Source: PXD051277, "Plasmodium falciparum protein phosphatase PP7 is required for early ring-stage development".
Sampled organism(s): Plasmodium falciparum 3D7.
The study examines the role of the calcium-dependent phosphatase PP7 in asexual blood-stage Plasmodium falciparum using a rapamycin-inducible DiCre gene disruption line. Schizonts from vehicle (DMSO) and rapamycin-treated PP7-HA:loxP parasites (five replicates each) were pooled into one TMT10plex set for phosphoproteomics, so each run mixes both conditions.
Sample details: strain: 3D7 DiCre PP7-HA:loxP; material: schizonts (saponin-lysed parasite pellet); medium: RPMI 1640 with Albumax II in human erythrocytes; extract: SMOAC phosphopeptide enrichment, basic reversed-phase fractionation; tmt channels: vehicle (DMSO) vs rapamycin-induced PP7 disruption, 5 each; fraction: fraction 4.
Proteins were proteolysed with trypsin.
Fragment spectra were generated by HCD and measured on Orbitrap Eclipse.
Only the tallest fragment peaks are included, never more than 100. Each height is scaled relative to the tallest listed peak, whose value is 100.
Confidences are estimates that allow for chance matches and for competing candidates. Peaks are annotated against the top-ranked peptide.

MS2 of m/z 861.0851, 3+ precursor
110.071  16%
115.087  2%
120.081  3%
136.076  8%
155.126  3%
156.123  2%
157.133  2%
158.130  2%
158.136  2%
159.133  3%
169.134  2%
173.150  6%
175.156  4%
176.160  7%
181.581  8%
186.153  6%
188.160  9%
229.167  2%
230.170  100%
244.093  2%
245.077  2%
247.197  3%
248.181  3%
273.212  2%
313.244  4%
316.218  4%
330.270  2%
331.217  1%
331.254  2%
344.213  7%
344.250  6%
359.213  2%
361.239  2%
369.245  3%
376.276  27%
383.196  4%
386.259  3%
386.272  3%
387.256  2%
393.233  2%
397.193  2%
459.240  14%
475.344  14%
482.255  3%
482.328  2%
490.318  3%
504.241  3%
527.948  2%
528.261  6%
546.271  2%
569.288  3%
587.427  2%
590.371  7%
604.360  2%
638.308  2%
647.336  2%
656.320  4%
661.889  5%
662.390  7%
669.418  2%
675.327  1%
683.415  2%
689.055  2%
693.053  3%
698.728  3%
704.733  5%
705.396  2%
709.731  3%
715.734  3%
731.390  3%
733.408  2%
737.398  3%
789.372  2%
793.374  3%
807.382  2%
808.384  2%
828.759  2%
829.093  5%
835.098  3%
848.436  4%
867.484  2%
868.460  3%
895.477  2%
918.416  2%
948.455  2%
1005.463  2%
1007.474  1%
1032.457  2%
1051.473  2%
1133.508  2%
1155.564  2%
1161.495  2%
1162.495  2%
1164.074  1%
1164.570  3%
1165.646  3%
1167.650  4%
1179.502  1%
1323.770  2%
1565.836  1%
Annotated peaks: 376.276 = y1 | 475.344 = y2 | 590.371 = y3 | 705.396 = y4 | 868.460 = y5 | 661.889 = y7++ | 344.213 = b1 | 459.240 = b2 | 604.360 = y6-H2O++ | 528.261 = b3-H3PO4 | 675.327 = b4-H3PO4 | 789.372 = b5-H3PO4 | 918.416 = b6-H3PO4 | 1032.457 = b7-H3PO4 | 1161.495 = b8-H3PO4 | 316.218 = a1 | 733.408 = internal-PK[TMT6plex]YD | 848.436 = internal-PK[TMT6plex]YDD | 120.081 = Imm-F | 136.076 = Imm-Y | 230.170 = intact tag | 662.390 = y7++ isotope | 1162.495 = b8-H3PO4 isotope
Best candidate: [TMT6plex]-NDS[Phospho]FNENEPK[TMT6plex]YDDVK[TMT6plex]
P(correct): 99%
Lower-ranked matches: none close
Modifications: a TMT 6/10/11-plex tag on the N-terminus, phosphorylation on S3, a TMT 6/10/11-plex tag on K10 and a TMT 6/10/11-plex tag on K15 | Molecular formula: C101[13C]12H173N23[15N]3O40P | Theoretical neutral mass: 2580.2354 Da | Explained intensity: 50% | Bond coverage: 8 of 14 | From protein: Rhoptry protein (PF3D7_1466900, Q8IKG8) | Residues: 1047-1061 | Residues the ladder does not order: S3-E8, P9-K10